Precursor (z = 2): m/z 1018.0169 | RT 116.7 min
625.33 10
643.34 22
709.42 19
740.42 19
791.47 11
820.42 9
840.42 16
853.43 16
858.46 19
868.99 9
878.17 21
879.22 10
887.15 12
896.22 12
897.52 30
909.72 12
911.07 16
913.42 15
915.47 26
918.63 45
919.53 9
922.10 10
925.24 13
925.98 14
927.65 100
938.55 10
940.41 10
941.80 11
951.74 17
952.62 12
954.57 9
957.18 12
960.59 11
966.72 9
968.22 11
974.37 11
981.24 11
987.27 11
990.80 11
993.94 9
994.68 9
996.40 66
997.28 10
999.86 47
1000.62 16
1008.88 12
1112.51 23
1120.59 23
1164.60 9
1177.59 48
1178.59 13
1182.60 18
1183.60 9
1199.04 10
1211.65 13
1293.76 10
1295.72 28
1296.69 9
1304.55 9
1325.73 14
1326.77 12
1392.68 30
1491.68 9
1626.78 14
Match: DVSLEVSQGPGLLN[Deamidated]DTKVY
Match probability: 95%
Not ruled out: nothing close
Modified residues: deamidation on N14; Formula: C89H143N21O33; Monoisotopic mass: 2034.0157 Da; Matched intensity: 49%; Backbone bonds with an ion: 10 of 18; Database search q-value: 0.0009; Protein: Polymeric immunoglobulin receptor (PIGR, P01833); Precursor neutral mass: 2034.019 Da
Fragment annotation:
m/z 625.33: y5 or b6-H2O
m/z 643.34: b6
m/z 740.42: y6
m/z 840.42: b8-H2O
m/z 853.43: y7
m/z 858.46: b8
m/z 897.52: b9-H2O
m/z 911.07: y17++
m/z 915.47: b9
m/z 918.63: b18-H2O++
m/z 927.65: b18++
m/z 960.59: y18++
m/z 1008.88: parent-H2O++
m/z 1120.59: y10
m/z 1164.60: b12-H2O
m/z 1177.59: y11
m/z 1178.59: y11 iso1
m/z 1182.60: b12
m/z 1183.60: b12 iso1
m/z 1295.72: b13
m/z 1296.69: b13 iso1
m/z 1392.68: y13
m/z 1491.68: y14
m/z 1626.78: b16

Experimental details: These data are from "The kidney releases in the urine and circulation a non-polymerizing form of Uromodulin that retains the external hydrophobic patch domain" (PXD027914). The sample originates from Homo sapiens. Experimental condition: method: Orbitrap Fusion Lumos, chymotrypsin digest, CID. Digestion of the proteins employed chymotrypsin. Fragmentation type: CID. Fragment tolerance: 0.5 m/z.